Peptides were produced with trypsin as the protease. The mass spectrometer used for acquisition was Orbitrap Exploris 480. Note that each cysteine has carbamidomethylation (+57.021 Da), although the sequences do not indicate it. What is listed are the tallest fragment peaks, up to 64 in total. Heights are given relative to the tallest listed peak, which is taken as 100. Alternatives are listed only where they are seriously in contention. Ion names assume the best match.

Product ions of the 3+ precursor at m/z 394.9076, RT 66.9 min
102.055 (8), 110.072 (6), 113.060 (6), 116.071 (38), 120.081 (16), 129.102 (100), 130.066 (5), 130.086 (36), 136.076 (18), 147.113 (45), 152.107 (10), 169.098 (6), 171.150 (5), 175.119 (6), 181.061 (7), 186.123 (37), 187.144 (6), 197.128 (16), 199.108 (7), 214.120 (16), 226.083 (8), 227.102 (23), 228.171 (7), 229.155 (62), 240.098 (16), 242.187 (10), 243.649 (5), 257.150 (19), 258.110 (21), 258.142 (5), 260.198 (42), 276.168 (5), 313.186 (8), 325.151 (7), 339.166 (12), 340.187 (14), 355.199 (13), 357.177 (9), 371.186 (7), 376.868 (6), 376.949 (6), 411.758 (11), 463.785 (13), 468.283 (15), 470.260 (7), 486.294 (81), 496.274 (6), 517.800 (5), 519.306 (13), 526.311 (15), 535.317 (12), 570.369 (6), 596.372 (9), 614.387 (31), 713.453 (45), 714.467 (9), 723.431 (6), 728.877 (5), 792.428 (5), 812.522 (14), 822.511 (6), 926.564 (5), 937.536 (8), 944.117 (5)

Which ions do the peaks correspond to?
147.113	y1+
260.198	y2+
486.294	y4+
243.649	y4++
614.387	y5+
713.453	y6+
812.522	y7+
926.564	y8+
463.785	y8++
535.317	y9++
257.150	b2+
371.186	b3+
470.260	b4+
129.102	y1-H2O+
130.086	y1-NH3+
242.187	y2-H2O+
468.283	y4-H2O+
596.372	y5-H2O+
526.311	y9-H2O++
229.155	a2+
186.123	internal NV-CO
199.108	internal PE-CO
214.120	internal NV
227.102	internal PE
228.171	internal VK
240.098	internal E[Methyl]N-H2O
258.110	internal E[Methyl]N
313.186	internal NVV
339.166	internal E[Methyl]NV-H2O
340.187	internal PEI
355.199	internal KPE
357.177	internal E[Methyl]NV
102.055	E immonium

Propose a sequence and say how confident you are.
LE[Methyl]NVVKPEIK
Confidence: 0.90
Next best: none close

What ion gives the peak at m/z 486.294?
m/z 486.294 is assigned as y4+, that is, the last 4 residues (PEIK), charge 1+.

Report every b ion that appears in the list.
b2, b3 and b4.

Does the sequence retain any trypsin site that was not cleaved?
Missed sites: 0.

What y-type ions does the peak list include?
y1, y2, y4, y5, y6, y7, y8 and y9.